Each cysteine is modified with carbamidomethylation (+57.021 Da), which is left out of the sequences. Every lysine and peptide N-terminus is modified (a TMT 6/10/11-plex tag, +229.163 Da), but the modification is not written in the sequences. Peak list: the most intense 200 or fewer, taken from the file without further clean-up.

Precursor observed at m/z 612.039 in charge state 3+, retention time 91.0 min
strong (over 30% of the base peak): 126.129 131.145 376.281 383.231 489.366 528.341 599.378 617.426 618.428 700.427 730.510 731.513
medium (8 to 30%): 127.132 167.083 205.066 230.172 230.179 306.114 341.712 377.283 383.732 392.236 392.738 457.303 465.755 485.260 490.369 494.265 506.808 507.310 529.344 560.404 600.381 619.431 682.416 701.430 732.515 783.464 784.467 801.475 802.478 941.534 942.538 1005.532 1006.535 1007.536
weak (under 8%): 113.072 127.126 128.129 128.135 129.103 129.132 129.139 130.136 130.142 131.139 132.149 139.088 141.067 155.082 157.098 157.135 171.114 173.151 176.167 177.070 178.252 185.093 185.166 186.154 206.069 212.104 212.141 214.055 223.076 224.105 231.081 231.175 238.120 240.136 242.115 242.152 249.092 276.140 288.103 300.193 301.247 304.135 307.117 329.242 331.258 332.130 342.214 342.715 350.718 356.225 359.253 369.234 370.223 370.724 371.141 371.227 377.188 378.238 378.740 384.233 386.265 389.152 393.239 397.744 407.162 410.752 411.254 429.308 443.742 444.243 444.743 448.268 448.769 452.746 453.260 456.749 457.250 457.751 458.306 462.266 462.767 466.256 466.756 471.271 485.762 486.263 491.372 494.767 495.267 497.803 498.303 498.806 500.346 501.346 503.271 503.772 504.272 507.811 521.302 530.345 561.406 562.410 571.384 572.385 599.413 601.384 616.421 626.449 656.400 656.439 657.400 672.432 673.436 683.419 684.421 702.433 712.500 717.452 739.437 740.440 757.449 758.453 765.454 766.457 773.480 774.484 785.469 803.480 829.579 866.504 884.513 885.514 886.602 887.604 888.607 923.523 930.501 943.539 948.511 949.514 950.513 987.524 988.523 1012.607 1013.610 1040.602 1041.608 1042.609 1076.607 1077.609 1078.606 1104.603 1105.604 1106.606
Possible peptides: {"VGAAATTM[+15.9949]GVIGAIK": 0.99}
Mods: oxidation on M8
Calculated mass: 1833.0800 Da
Backbone bonds with an ion: 14 of 14
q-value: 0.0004
Taxon: Desulfitobacterium hafniense
Precursor neutral mass: 1833.095 Da
Order taken from the database: none
Labelled peaks: y1 (376.281); y2 (489.366); y3 (560.404); y4 (617.426); y5 (730.510); y6 (829.579); y7 (886.602); b1 (329.242); b2 (386.265); b3 (457.303); b4 (528.341); b5 (599.378); b6 (700.427); b7 (801.475); b8 (948.511); b9 (1005.532); b10 (1104.603); y1-NH3 (359.253); y4-H2O (599.413); b6-H2O (682.416); b7-H2O (783.464); b8-CH4SO (884.513); b8-H2O (930.501); b9-CH4SO (941.534); b9-H2O (987.524); b10-CH4SO (1040.602); a1 (301.247); a3 (429.308); a4 (500.346); a5 (571.384); a6 (672.432); a7 (773.480); a10 (1076.607); GV-CO internal (129.103); GV internal (157.098); IG internal (171.114); M[+15.9949]G-CO internal (177.070); M[+15.9949]G internal (205.066); TM[+15.9949]-H2O internal (231.081); IGA internal (242.152); TM[+15.9949] internal (249.092); TM[+15.9949]G-H2O internal (288.103); M[+15.9949]GV internal (304.135); TM[+15.9949]G internal (306.114); TTM[+15.9949]G internal (407.162); intact tag (230.172); reporter (126.129); reporter (127.126); reporter (127.132); reporter (128.129); reporter (128.135); reporter (129.132); reporter (129.139); reporter (130.136); reporter (130.142); reporter (131.139); reporter (131.145); reporter isotope (132.149); M[+15.9949]G internal isotope (206.069); intact tag isotope (231.175); TM[+15.9949]G internal isotope (307.117); y1 isotope (377.283); b3 isotope (458.306); y2 isotope (490.369); y2 2nd isotope (491.372); a4 isotope (501.346); b4 isotope (529.344); b4 2nd isotope (530.345); y3 isotope (561.406); y3 2nd isotope (562.410); a5 isotope (572.385); b5 isotope (600.381); b5 2nd isotope (601.384); y4 isotope (618.428); y4 2nd isotope (619.431); a6 isotope (673.436); b6-H2O isotope (683.419); b6-H2O 2nd isotope (684.421); b6 isotope (701.430); b6 2nd isotope (702.433); y5 isotope (731.513); y5 2nd isotope (732.515); a7 isotope (774.484); b7-H2O isotope (784.467); b7-H2O 2nd isotope (785.469); b7 isotope (802.478); b7 2nd isotope (803.480); b8-CH4SO isotope (885.514); y7 isotope (887.604); y7 2nd isotope (888.607); b9-CH4SO isotope (942.538); b9-CH4SO 2nd isotope (943.539); b8 isotope (949.514); b8 2nd isotope (950.513); b9-H2O isotope (988.523); b9 isotope (1006.535); b9 2nd isotope (1007.536); b10-CH4SO isotope (1041.608); b10-CH4SO 2nd isotope (1042.609); a10 isotope (1077.609); a10 2nd isotope (1078.606); b10 isotope (1105.604); b10 2nd isotope (1106.606)

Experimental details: Taxonomy: Desulfitobacterium hafniense DCB-2. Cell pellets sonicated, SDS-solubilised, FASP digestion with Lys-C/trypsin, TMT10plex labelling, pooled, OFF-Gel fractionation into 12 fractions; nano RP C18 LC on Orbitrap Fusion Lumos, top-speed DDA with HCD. Sample conditions: strain: DCB-2; material: cells; extract: OFF-Gel peptide fraction; fraction: 12. Protease used: trypsin. Fragmentation was carried out by HCD, with Orbitrap Fusion Lumos as the instrument.